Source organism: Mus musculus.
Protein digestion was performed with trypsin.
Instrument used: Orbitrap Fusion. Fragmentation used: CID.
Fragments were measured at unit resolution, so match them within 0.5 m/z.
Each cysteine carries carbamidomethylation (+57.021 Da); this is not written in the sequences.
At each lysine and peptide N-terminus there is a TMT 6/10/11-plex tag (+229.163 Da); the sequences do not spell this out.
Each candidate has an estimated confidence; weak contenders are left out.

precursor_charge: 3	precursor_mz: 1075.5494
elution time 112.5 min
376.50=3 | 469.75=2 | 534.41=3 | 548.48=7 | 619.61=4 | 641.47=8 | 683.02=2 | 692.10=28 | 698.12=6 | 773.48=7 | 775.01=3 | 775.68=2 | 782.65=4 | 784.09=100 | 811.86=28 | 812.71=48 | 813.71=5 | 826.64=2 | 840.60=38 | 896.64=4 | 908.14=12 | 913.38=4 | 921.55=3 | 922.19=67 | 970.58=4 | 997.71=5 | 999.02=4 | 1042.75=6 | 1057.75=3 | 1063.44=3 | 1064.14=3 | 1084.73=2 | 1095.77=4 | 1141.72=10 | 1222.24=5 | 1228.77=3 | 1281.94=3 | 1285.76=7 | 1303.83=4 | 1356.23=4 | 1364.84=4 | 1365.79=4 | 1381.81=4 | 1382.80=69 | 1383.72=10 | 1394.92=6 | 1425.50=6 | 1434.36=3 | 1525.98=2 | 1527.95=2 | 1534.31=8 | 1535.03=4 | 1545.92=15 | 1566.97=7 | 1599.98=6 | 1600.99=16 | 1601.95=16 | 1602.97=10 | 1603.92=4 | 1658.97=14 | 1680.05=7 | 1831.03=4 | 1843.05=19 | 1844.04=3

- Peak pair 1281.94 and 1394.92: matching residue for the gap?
  The interval measures 112.98 and matches leucine or isoleucine (L/I), residue mass 113.08.

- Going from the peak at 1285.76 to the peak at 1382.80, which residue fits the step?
  The interval measures 97.04 and matches proline (P), residue mass 97.05.

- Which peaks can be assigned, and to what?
  m/z 376.50: y1
m/z 548.48: b8++
m/z 619.61: y3
m/z 641.47: b9++
m/z 692.10: y11++
m/z 698.12: b10++
m/z 773.48: y12++
m/z 775.01: b12-H2O++
m/z 782.65: y4
m/z 784.09: b12++
m/z 840.60: b13++
m/z 896.64: y5
m/z 922.19: b14++
m/z 970.58: b15++
m/z 997.71: y6
m/z 1042.75: b17++
m/z 1084.73: y7
m/z 1095.77: b8
m/z 1141.72: y8
m/z 1222.24: b21++
m/z 1228.77: y9
m/z 1281.94: b9
m/z 1285.76: y10
m/z 1303.83: b22++
m/z 1356.23: y23++
m/z 1364.84: y11-H2O
m/z 1365.79: y11-NH3
m/z 1382.80: y11
m/z 1383.72: y11 isotope
m/z 1394.92: b10
m/z 1434.36: y24++
m/z 1545.92: y12
m/z 1566.97: b12
m/z 1658.97: y13
m/z 1680.05: b13
m/z 1831.03: y15
m/z 1843.05: b14
m/z 1844.04: b14 isotope

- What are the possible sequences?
  QRPGQGLEWIGDIYPGSGSTNYNEK
Conf.: fairly confident